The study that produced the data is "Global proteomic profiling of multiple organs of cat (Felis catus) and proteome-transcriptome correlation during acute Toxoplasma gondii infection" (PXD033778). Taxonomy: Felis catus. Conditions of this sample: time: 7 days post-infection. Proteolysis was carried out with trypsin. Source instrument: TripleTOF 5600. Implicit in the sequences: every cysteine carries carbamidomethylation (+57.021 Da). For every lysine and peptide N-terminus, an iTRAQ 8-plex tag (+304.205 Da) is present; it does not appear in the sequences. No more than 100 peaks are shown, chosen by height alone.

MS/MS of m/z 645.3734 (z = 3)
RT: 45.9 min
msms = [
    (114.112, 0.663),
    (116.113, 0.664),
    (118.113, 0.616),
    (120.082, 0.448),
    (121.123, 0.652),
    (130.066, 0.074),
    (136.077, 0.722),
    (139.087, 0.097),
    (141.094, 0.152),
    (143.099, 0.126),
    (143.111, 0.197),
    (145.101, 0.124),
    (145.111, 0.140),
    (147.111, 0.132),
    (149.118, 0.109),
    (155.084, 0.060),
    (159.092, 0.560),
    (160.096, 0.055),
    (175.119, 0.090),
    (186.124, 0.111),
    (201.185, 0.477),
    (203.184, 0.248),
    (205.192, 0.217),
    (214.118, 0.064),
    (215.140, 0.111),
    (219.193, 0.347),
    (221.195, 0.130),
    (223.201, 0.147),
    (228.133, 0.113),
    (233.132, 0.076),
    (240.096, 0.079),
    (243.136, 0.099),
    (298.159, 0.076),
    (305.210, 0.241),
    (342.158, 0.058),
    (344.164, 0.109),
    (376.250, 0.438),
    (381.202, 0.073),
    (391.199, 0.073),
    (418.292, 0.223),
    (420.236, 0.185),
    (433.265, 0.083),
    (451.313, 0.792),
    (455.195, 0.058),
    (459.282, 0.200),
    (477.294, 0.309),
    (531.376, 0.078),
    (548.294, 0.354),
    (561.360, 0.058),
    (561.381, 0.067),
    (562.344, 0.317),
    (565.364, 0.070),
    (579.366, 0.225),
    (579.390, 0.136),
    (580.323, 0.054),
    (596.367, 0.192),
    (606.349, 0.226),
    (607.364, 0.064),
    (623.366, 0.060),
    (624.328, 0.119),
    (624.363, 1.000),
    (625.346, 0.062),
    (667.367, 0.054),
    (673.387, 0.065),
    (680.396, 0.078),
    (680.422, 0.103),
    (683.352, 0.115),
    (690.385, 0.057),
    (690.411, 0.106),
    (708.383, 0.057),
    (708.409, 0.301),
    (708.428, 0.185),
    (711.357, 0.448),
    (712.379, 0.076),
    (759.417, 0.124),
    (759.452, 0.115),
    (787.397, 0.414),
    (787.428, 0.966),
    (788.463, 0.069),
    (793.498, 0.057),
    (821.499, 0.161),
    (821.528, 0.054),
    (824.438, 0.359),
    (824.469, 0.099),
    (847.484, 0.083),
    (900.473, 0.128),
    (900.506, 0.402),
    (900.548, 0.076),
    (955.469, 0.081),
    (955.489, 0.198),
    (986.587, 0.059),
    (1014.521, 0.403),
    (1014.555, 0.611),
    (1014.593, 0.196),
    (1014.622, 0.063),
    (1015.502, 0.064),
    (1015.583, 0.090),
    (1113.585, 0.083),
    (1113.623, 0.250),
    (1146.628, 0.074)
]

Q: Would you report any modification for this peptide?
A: Negative.

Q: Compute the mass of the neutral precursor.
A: Applying (m/z − 1.00728) × 3 yields 1933.098 Da.

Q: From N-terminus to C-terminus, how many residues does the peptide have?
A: The peptide is 11 residues long.

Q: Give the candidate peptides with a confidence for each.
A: ATFYLNVLEQK [near certain]

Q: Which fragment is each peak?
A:
114.11,reporter
116.11,reporter
118.11,reporter
136.08,immonium Y
305.21,intact tag
376.25,b1
391.20,int YLN
451.31,y1
459.28,b2-H2O
477.29,b2
561.36,y2-H2O
562.34,y2-NH3
579.37,y2
596.37,a3
606.35,b3-H2O
624.36,b3
690.41,y3-H2O
708.43,y3
787.43,b4
821.50,y4
900.51,b5
1014.56,b6
1113.62,b7

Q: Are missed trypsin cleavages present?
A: Zero missed sites.

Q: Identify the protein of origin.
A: Coatomer subunit gamma (COPG1, A0ABI7WWC1), residues 528 to 538.

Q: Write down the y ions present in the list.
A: y1, y2, y3 and y4.

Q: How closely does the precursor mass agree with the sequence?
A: Error in ppm: -7.8 (calculated m/z 645.3784).